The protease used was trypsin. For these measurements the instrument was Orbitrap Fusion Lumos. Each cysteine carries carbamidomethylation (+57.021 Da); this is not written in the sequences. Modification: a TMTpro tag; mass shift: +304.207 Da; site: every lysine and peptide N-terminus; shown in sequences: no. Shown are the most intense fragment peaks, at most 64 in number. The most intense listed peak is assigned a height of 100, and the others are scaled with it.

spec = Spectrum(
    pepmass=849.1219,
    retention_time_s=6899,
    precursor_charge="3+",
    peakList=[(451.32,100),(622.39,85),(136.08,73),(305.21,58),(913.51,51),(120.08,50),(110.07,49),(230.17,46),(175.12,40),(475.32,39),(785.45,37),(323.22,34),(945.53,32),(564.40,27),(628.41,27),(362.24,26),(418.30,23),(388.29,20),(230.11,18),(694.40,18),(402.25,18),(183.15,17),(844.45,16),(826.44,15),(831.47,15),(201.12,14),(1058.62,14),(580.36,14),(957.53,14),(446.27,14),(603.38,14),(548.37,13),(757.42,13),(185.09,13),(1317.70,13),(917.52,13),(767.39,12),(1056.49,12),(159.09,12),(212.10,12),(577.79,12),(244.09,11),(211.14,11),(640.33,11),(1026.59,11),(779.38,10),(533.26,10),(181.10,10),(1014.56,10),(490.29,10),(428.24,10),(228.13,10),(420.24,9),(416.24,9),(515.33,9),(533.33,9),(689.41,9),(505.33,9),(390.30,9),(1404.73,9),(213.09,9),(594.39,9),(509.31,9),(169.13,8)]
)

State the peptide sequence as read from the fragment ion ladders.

The uncharged mass of the precursor at m/z 849.1219 (3+) is 2544.344 Da.

y ions: C-terminus first, starting mass water plus a proton (19.018):
y1 175.12: +156.10 = R
y3 402.25: +227.13 = maybe A + R, or L/I + N, or Q + V; order not shown
y4 515.33: +113.08 = L/I
y5 628.41: +113.08 = L/I
y? 945.53: +317.12 = maybe M + W; order not shown
y? 1058.62: +113.09 = L/I
y? 1317.70: +259.08 = maybe C(+57.02) + V, or M + Q; order not shown
y? 1404.73: +87.03 = S
Delta (MH+ - last y): 1140.62 = residues left unassigned

Take a proton (1.007) as the start and read the b series from the N-terminus:
b1 362.24: +361.23 = G with the terminal +304.21
b2 475.32: +113.08 = L/I
b3 622.39: +147.07 = F
b4 785.45: +163.06 = Y
b5 913.51: +128.06 = Q
b6 1026.59: +113.08 = L/I

From b 1026.59, y 1404.73 and the neutral mass: 115.04 = D

The steps fix GLFYQLDS[gap 259.08]L[gap 317.12]LL[gap 227.13]R, where a mass stands for residues that they leave open. L stands for leucine or isoleucine, which have the same mass.

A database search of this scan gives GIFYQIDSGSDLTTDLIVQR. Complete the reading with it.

GSD accounts for the 259.08 gap (calc. 259.080).
TTD accounts for the 317.12 gap (calc. 317.122).
VQ accounts for the 227.13 gap (calc. 227.127).
The peptide's calculated mass is 2544.340 Da.

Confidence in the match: 0.99
Labelled peaks: 175.12 y1, 402.25 y3, 515.33 y4, 628.41 y5, 945.53 y8, 1058.62 y9, 1317.70 y12, 1404.73 y13, 362.24 b1, 475.32 b2, 622.39 b3, 785.45 b4, 913.51 b5, 1026.59 b6, 594.39 a3, 120.08 imm(F), 136.08 imm(Y), 305.21 tag ion